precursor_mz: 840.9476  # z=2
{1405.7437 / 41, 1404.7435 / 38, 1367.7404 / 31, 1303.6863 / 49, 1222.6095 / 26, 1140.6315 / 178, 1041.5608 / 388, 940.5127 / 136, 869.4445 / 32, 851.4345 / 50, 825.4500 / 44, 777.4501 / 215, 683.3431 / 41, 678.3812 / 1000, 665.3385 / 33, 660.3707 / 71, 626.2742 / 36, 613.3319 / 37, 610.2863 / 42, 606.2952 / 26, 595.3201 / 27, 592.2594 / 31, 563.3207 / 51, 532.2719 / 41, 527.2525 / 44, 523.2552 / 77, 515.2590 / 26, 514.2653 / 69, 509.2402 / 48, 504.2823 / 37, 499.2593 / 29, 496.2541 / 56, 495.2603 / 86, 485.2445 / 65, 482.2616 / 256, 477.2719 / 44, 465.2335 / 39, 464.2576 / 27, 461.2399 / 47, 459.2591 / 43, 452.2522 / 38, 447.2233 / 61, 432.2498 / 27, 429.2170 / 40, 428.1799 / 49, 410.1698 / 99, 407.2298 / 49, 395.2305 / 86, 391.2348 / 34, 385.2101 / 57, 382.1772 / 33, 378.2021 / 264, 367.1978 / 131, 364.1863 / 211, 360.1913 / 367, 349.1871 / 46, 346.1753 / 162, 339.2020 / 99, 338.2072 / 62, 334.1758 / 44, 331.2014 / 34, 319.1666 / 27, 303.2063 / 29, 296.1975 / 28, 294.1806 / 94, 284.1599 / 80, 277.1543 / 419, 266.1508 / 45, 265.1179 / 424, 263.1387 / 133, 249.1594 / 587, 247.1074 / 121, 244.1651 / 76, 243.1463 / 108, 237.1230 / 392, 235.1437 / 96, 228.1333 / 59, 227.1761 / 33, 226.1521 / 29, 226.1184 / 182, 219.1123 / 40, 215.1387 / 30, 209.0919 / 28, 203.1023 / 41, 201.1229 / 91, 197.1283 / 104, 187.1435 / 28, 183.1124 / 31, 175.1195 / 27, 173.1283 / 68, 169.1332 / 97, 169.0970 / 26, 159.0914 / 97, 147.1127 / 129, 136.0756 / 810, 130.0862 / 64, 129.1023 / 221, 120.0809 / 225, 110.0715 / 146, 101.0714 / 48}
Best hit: LYTYVTYVPVSTFK (confidence 99%)
Mods: none
Formula: C83H121N15O22
Precursor error: -0.2 ppm
Backbone bonds with an ion: 11 of 13
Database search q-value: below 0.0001
Source protein: Large ribosomal subunit protein eL31 (RpL31, Q9V597)
Protein positions: 99-112
Protein's organism: Drosophila melanogaster
Order not shown by the fragments: L1-Y2, P9-V10
Peak assignments: 147.11 is y1, 294.18 is y2, 395.23 is y3, 482.26 is y4, 678.38 is y6, 777.45 is y7, 940.51 is y8, 1041.56 is y9, 1140.63 is y10, 1303.69 is y11, 1404.74 is y12, 277.15 is b2, 378.20 is b3, 129.10 is y1-H2O, 130.09 is y1-NH3, 465.23 is y4-NH3, 563.32 is y5-H2O, 660.37 is y6-H2O, 360.19 is b3-H2O, 523.26 is b4-H2O, 249.16 is a2, 169.13 is int. VP-CO, 173.13 is int. VT-CO, 183.11 is int. VT-H2O, 197.13 is int. VP, 201.12 is int. VT, 235.14 is int. YV-CO, 237.12 is int. YT-CO, 247.11 is int. YT-H2O, 263.14 is int. YV, 265.12 is int. YT, 266.15 is int. PVS-H2O, 284.16 is int. PVS, 296.20 is int. VPV, 346.18 is int. TYV-H2O, 364.19 is int. TYV, 385.21 is int. PVST, 410.17 is int. YTY-H2O, 428.18 is int. YTY, 459.26 is int. YVPV, 461.24 is int. TYVP, 527.25 is int. YTYV, 120.08 is F immonium, 136.08 is Y immonium, 1405.74 is y12 M+1

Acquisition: Organism of origin: Drosophila melanogaster. Enzyme used for proteolysis: trypsin. Instrument = Q Exactive; fragmentation = HCD.